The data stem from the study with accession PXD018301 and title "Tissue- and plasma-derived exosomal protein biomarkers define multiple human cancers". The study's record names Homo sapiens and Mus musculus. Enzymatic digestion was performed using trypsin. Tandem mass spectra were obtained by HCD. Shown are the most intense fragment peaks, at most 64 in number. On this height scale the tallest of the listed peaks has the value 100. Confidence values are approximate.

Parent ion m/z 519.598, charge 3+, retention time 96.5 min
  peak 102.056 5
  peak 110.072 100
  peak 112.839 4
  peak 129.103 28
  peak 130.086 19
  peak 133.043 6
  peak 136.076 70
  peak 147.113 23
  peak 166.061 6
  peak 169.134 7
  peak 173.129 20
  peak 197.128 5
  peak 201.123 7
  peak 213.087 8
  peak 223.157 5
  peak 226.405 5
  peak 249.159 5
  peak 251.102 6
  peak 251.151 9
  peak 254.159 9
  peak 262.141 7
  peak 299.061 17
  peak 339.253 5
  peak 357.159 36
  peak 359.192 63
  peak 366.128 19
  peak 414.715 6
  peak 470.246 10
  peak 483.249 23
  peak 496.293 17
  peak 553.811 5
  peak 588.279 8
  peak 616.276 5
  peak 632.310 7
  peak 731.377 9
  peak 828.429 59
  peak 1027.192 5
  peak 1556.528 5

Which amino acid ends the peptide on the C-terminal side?
Lysine (K).

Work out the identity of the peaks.
y1 +K = 147.113; y2 +D = 262.141; y3 +P = 359.192; y5 +C[Carbamidomethyl]L = 632.310; y6 +V = 731.377; y7 +P = 828.429; y7^2 = 414.715; y8^2 +H = 483.249; b2 +LS = 201.123; y1-H2O = 129.103; y1-NH3 = 130.086; a2 = 173.129; int. PV-CO = 169.134; int. PV = 197.128; int. PD = 213.087; int. IH-CO = 223.157; int. IH = 251.151; int. PVC[Carbamidomethyl] = 357.159; int. SDY = 366.128; int. PVC[Carbamidomethyl]L = 470.246; immonium H = 110.072; immonium C(cam) = 133.043; immonium Y = 136.076

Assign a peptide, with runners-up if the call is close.
LSDYIHPVC[Carbamidomethyl]LPDK
Reliability: 0.99
Other contenders: -

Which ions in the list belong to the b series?
b2.

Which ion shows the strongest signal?
The peak at m/z 110.072 belongs to immonium H, i.e. the immonium ion of histidine.